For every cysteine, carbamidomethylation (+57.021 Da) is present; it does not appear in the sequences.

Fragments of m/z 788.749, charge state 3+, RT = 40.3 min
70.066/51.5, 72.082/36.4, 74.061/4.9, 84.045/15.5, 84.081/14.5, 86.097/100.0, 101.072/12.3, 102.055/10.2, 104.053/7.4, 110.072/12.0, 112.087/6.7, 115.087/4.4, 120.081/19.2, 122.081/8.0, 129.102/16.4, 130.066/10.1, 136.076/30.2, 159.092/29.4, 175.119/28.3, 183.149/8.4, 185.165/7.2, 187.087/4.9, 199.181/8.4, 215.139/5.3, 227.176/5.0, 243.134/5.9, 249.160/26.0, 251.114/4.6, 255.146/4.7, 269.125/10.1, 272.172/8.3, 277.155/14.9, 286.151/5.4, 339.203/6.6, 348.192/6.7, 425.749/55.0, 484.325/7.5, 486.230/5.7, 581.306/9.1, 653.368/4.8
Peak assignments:
175.12	y1 +R
581.31	y5
425.75	y7^2 +IR
653.37	y12^2
286.15	b2 +ER
486.23	b4 +AE
269.13	b2-NH3
102.06	a1
215.14	internal EI-CO
243.13	internal EI
72.08	Imm-V
84.05	Imm-E-H2O
86.10	Imm-L/I
104.05	Imm-M
112.09	Imm-R-NH3
136.08	Imm-Y
Sequences that fit:
1. ERAEISMLEGAVLDIRYGVSR 90%
Mods: none | Calculated monoisotopic mass: 2363.2267 Da | Explained intensity: 53% | Bond coverage: 6 of 20 | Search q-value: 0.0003 | Source protein: Glutathione S-transferase class-mu 26 kDa isozyme (P08515) | Residues the ladder does not order: E1-R2, A3-E4, I5-E9, G10-D14, I15-R16, Y17-S20

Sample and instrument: Source organism: Mus musculus. The study asks how the NLRP3 inflammasome is regulated, focusing on tyrosine phosphorylation of NLRP3 by the Src family kinase Lyn after inflammasome stimulation. Mass spectrometry was used to map phosphorylation sites on NLRP3, identifying Tyr918. Only one run is deposited, apparently from ATP-stimulated material. The protease used was trypsin. Acquisition was done on Q Exactive HF.